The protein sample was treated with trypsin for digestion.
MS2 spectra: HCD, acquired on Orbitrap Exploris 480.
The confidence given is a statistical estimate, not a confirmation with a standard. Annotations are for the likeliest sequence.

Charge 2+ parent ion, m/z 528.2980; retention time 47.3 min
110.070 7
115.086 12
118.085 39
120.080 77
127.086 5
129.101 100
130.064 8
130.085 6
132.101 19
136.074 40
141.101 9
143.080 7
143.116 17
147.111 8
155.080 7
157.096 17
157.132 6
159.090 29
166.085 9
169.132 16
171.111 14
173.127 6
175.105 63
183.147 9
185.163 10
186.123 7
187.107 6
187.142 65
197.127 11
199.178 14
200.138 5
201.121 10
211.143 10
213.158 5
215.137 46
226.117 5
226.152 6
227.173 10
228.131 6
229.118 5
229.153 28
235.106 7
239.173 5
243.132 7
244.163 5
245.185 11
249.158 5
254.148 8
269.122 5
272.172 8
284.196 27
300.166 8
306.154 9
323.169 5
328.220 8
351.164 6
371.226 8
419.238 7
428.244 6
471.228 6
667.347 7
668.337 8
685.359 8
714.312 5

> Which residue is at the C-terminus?
Residue: valine (V).

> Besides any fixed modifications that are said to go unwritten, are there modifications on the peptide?
No, none to report.

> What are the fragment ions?
118.085 -> y1; 157.096 -> y2-H2O; 159.090 -> W immonium; 175.105 -> y2; 187.142 -> a2; 197.127 -> b2-H2O; 215.137 -> b2; 254.148 -> int GPV; 269.122 -> int NGP; 328.220 -> b3; 371.226 -> y4; 428.244 -> y5; 471.228 -> int LWNG; 667.347 -> b6-H2O; 668.337 -> b6-NH3; 685.359 -> b6

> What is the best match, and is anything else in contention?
{"TILWNGPVGV": 0.99}

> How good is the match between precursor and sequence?
The error is +0.3 ppm, given a calculated m/z of 528.2978.